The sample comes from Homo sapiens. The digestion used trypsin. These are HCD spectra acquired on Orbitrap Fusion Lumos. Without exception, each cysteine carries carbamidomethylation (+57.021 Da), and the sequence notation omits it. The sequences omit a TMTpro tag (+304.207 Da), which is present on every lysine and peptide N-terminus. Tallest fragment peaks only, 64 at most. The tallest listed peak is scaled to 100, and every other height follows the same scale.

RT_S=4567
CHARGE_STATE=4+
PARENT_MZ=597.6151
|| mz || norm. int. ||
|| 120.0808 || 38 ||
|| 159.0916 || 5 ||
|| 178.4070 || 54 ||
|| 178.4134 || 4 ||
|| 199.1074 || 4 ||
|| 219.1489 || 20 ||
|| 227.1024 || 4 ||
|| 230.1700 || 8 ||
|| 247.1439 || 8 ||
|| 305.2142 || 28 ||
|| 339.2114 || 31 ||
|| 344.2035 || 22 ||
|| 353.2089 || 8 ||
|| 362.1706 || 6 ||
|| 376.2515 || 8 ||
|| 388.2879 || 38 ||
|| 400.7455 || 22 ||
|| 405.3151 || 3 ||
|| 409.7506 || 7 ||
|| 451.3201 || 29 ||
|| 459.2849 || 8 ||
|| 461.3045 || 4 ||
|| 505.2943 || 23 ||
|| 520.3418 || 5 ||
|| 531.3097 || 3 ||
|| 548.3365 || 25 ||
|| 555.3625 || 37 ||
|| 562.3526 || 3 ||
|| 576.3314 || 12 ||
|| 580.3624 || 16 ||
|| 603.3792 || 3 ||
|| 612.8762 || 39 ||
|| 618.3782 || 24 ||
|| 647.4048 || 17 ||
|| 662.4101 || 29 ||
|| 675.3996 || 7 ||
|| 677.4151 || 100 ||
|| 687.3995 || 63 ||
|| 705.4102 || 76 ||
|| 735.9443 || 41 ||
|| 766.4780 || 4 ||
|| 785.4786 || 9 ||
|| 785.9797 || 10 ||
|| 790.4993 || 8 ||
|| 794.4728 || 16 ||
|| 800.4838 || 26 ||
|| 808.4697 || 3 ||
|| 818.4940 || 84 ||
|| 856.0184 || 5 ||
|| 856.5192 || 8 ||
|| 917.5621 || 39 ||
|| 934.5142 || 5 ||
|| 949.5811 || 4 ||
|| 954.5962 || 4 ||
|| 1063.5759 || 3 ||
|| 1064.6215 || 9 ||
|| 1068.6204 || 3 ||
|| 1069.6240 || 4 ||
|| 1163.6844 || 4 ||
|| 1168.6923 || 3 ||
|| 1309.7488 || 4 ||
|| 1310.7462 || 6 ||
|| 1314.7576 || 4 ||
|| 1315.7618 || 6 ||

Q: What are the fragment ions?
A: 451.3201 -> y1, 580.3624 -> y2, 677.4151 -> y3, 339.2114 -> y3^2+, 555.3625 -> y4^2+, 612.8762 -> y5^2+, 662.4101 -> y6^2+, 735.9443 -> y7^2+, 785.4786 -> y8^2+, 376.2515 -> b1, 505.2943 -> b2, 618.3782 -> b3, 705.4102 -> b4, 818.4940 -> b5, 917.5621 -> b6, 1064.6215 -> b7, 856.0184 -> b10^2+, 562.3526 -> y2-18, 687.3995 -> b4-18, 800.4838 -> b5-18, 790.4993 -> a5, 199.1074 -> int(PE-28), 219.1489 -> int(VF-28), 227.1024 -> int(PE), 247.1439 -> int(VF), 362.1706 -> int(FVD), 520.3418 -> int(DK-28), 548.3365 -> int(DK), 647.4048 -> int(VDK), 794.4728 -> int(FVDK), 120.0808 -> Imm-F, 305.2142 -> intact tag, 785.9797 -> y8^2+ 13C, 856.5192 -> b10^2+ 13C

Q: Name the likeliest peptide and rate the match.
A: AELSLVFVDKPEK (confidence 99%)

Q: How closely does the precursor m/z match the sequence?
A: Theoretical m/z = 597.6146, thus error = +0.8 ppm.